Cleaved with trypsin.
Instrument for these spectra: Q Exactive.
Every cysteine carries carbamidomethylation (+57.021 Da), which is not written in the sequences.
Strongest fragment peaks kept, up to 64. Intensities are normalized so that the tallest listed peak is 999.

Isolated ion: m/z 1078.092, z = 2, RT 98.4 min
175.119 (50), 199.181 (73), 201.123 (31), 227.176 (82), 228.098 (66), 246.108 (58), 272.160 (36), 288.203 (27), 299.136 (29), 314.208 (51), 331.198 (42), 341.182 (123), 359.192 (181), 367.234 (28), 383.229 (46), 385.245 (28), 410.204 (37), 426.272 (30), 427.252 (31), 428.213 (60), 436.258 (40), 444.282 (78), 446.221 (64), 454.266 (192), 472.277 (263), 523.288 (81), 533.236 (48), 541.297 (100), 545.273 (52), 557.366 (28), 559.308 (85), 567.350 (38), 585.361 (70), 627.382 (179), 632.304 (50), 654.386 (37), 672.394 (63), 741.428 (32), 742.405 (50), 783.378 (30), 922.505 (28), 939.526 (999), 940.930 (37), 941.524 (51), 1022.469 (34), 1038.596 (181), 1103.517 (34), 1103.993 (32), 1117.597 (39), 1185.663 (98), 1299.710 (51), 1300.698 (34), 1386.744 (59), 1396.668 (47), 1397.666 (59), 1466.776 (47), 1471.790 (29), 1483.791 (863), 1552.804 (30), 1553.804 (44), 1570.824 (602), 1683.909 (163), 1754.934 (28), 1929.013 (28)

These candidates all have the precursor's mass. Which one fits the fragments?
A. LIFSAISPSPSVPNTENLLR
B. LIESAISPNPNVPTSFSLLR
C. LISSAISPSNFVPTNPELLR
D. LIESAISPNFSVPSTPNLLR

Result: C, LISSAISPSNFVPTNPELLR.

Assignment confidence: 0.99
Assigned peaks: 175.119 (y1), 199.181 (a2), 201.123 (internal IS), 227.176 (b2), 228.098 (internal SSA-18), 246.108 (internal SSA), 272.160 (internal SAI), 288.203 (y2), 299.136 (internal PSN), 314.208 (b3), 359.192 (internal ISSA), 383.229 (b4-18), 410.204 (internal PTNP), 444.282 (a5), 454.266 (b5-18), 472.277 (b5), 545.273 (internal PSNFV), 557.366 (a6), 567.350 (b6-18), 585.361 (b6), 627.382 (y5), 654.386 (b7-18), 672.394 (b7), 741.428 (y6), 742.405 (y13^2), 922.505 (y8-17), 939.526 (y8), 1038.596 (y9), 1117.597 (b11), 1185.663 (y10), 1299.710 (y11), 1386.744 (y12), 1466.776 (y13-17), 1483.791 (y13), 1552.804 (y14-18), 1553.804 (y14-17), 1570.824 (y14), 1683.909 (y15), 1754.934 (y16), 1929.013 (y18)